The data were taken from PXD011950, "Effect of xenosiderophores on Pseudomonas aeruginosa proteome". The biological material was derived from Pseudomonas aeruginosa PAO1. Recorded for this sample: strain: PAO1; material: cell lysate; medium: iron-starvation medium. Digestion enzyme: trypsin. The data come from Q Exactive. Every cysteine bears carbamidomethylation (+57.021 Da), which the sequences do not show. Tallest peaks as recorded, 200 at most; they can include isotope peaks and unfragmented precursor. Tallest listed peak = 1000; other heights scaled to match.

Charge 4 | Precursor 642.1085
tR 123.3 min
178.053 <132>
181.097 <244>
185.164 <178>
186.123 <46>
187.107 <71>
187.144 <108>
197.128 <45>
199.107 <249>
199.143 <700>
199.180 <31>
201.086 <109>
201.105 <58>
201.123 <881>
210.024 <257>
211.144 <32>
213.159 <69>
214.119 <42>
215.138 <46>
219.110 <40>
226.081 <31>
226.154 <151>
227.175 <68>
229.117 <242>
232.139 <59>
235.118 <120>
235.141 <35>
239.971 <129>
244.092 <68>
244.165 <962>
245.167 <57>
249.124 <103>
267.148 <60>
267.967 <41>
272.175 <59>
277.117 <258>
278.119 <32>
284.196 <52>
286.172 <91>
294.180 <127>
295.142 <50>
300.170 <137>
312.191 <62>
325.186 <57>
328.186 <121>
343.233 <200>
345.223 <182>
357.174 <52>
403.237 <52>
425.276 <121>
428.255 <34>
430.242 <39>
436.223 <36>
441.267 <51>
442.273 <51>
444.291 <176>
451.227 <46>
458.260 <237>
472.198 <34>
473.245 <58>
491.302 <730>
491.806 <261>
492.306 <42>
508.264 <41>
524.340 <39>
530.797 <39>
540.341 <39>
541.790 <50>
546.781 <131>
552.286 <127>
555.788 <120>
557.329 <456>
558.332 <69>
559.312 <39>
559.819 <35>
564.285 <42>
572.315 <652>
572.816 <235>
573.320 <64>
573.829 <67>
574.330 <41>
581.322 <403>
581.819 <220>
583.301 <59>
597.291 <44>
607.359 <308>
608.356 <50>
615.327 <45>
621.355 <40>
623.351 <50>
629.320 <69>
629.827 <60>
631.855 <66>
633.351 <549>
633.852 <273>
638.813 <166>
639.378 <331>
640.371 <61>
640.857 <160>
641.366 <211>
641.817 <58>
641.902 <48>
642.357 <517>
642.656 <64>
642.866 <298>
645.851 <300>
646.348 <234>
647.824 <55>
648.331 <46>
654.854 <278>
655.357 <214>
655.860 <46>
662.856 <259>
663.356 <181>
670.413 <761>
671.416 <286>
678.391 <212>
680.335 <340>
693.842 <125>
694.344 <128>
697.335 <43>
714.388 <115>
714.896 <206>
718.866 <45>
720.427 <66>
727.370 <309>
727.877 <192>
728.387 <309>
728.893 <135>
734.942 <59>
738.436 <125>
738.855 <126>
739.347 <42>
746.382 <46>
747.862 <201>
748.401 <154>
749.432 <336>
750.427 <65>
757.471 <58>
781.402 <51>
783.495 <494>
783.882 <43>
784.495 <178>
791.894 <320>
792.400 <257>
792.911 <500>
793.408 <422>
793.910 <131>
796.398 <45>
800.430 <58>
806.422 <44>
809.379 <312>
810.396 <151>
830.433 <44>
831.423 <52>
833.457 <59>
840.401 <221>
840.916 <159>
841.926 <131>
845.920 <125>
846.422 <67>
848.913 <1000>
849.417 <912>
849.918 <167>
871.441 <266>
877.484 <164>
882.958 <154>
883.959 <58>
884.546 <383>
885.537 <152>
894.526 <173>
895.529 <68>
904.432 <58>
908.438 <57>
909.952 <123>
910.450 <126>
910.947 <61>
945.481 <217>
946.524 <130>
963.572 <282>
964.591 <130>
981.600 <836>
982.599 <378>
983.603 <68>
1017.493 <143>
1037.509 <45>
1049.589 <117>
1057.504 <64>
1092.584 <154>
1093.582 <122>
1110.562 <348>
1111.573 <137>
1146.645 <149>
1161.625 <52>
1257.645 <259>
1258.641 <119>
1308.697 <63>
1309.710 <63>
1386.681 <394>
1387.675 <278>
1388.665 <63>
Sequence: VVSGGKPHALGGTFFEPTILVDVPK (99%)
Modifications: none; Calculated monoisotopic mass: 2564.4003 Da; Mass error: +1.8 ppm; Matched intensity: 38%; Species: Pseudomonas aeruginosa; Neutral mass: 2564.405 Da
Peak labels:
mz,ion
244.165,y2
343.233,y3
458.260,y4
557.329,y5
670.413,y6
783.495,y7
884.546,y8
981.600,y9
491.302,y9++
199.143,b2
286.172,b3
833.457,b9
530.797,b12++
1161.625,b13
581.322,b13++
1308.697,b14
654.854,b14++
728.387,b15++
792.911,b16++
226.154,y2-H2O
325.186,b4-H2O
607.359,b7-H2O
572.315,b13-H2O++
645.851,b14-H2O++
882.958,b18-H2O++
294.180,internal PTI-H2O
312.191,internal PTI
328.186,internal LVD
425.276,internal PTIL
441.267,internal ILVD
524.340,internal PTILV
245.167,y2 M+1
491.806,y9++ M+1
492.306,y9++ M+2
558.332,y5 M+1
572.816,b13-H2O++ M+1
573.320,b13-H2O++ M+2
581.819,b13++ M+1
646.348,b14-H2O++ M+1
655.357,b14++ M+1
655.860,b14++ M+2
671.416,y6 M+1
728.893,b15++ M+1
784.495,y7 M+1
793.408,b16++ M+1
793.910,b16++ M+2
982.599,y9 M+1
983.603,y9 M+2
1309.710,b14 M+1
Another precursor seems to contribute: DLNEEFRIVEGATFER [z=3] - b2 229.117, y3 451.227, y6 680.335, y7 809.379, b8 1017.493